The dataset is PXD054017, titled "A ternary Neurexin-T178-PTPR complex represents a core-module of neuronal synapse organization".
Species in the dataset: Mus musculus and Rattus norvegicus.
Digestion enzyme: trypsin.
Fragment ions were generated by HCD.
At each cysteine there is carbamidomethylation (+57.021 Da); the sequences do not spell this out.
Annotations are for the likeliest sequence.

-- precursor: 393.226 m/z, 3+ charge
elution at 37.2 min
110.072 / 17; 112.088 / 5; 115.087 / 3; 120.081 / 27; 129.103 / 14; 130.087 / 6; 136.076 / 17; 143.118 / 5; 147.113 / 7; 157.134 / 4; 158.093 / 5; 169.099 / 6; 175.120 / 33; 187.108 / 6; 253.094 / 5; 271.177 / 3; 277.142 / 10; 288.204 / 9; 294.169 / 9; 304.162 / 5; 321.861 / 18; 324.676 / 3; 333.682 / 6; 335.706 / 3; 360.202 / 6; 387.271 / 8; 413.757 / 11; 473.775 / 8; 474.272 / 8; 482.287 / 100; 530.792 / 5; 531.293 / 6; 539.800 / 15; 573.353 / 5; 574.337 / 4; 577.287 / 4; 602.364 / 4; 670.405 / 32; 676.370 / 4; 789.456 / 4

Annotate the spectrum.
y1 +R	175.12
y2 +L	288.20
y3 +V	387.27
y4 +W	573.35
y5 +P	670.41
y5++	335.71
y6++ +R	413.76
y7++ +H	482.29
y7+++	321.86
y8++ +D	539.80
y8+++	360.20
y1-NH3	158.09
y2-NH3	271.18
y7-NH3++	473.78
y8-H2O++	530.79
y8-NH3++	531.29
a2	187.11
DH internal	253.09
HR internal	294.17
immonium H	110.07
immonium R-NH3	112.09
y7-NH3++ iso1	474.27

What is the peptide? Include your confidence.
VDHRPWVLR
Estimated confidence: confident